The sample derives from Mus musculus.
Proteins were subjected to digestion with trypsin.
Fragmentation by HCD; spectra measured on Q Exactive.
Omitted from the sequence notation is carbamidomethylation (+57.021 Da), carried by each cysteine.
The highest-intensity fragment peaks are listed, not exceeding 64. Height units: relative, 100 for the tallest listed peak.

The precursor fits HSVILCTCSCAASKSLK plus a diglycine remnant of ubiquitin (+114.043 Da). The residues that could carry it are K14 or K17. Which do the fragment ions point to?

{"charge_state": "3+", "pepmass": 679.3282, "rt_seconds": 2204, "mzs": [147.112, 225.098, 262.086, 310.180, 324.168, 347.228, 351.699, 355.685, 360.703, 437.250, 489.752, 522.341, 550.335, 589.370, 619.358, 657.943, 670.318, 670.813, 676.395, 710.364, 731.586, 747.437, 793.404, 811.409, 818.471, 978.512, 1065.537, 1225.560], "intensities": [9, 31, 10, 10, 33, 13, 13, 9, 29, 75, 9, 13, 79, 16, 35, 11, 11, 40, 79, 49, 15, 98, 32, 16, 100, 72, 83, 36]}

The site is K14, and the peptide is written HSVILCTCSCAASK[+114.0429]SLK. Ion evidence (y1 at 147.112 and y3 at 347.228) fits K14, not K17.

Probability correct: 99%
Assignments:
147.11 y1
347.23 y3
589.37 y4
676.40 y5
747.44 y6
818.47 y7
978.51 y8
489.75 y8^2
1065.54 y9
1225.56 y10
225.10 b2
324.17 b3
437.25 b4
550.34 b5
710.36 b6
355.69 b6^2
811.41 b7
793.40 b7-18
522.34 a5
262.09 CT internal